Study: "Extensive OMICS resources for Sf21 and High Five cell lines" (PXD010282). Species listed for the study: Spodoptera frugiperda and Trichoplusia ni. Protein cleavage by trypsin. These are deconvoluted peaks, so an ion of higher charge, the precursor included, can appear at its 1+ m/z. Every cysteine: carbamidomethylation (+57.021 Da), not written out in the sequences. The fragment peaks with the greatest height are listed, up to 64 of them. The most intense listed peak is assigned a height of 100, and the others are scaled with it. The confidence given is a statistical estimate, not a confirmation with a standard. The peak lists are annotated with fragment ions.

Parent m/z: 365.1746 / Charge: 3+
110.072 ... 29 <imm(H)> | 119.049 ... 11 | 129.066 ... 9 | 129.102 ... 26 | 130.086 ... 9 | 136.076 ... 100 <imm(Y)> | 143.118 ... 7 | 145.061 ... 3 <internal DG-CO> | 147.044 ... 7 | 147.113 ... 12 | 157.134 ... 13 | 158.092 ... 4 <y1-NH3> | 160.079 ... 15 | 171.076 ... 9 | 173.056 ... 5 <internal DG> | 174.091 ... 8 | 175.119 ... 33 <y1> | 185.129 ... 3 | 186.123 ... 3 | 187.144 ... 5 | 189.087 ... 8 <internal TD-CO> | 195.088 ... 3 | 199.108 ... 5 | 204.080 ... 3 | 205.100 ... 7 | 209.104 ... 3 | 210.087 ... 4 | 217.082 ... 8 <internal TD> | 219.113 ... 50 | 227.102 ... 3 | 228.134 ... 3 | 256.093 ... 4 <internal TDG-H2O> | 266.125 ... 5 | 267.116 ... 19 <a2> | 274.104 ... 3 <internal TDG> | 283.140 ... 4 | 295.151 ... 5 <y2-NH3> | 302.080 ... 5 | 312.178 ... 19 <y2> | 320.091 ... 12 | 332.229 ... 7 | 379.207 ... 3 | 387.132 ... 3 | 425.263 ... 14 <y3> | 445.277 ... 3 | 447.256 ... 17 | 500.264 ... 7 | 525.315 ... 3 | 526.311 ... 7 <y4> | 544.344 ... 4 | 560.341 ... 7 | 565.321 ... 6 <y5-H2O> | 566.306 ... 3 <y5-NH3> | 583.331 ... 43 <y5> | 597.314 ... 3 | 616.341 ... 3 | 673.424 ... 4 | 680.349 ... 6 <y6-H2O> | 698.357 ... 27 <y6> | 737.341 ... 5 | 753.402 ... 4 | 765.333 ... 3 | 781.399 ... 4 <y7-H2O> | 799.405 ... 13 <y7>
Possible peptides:
#1 YMTDGTLHR: 99%
PTMs: none; Elemental formula: C46H72N14O15S; Monoisotopic mass: 1092.5022 Da; Explained intensity: 53%; Bond coverage: 7 of 8